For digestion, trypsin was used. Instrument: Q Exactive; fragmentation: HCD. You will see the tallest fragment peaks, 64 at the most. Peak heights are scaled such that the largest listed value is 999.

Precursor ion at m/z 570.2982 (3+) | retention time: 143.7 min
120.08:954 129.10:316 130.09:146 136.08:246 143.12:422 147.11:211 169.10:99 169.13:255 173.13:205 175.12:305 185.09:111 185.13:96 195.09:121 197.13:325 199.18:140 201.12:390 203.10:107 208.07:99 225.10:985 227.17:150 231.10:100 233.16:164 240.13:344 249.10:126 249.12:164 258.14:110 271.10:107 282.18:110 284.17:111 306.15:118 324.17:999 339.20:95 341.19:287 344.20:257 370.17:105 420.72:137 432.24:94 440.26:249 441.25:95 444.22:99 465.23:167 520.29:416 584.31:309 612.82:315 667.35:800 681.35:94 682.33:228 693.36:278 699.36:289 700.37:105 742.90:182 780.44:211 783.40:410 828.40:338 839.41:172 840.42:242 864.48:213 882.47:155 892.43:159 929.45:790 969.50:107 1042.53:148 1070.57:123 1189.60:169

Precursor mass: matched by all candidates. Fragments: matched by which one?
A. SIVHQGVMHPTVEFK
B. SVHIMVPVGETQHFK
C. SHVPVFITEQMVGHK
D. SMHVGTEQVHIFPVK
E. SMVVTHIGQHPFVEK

Which one? C, SHVPVFITEQMVGHK. A count of matched b and y ions gives 2 for A, 6 for B, 18 for C, 1 for D and 1 for E.

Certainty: 99%
Explained peaks: Imm-F = 120.08, y1-18 = 129.10, y1-17 = 130.09, y1 = 147.11, internal VP-28 = 169.13, internal GH = 195.09, internal VP = 197.13, internal TE-28 = 203.10, b2 = 225.10, internal TE = 231.10, y2 = 284.17, b3-18 = 306.15, b3 = 324.17, y3 = 341.19, internal PVF = 344.20, b8-18(2+) = 432.24, y4 = 440.26, b8(2+) = 441.25, y8(2+) = 465.23, b5 = 520.29, b6 = 667.35, y6-17 = 682.33, y12(2+) = 693.36, y6 = 699.36, y13(2+) = 742.90, b7 = 780.44, y7 = 828.40, y8 = 929.45, y9 = 1042.53, y10 = 1189.60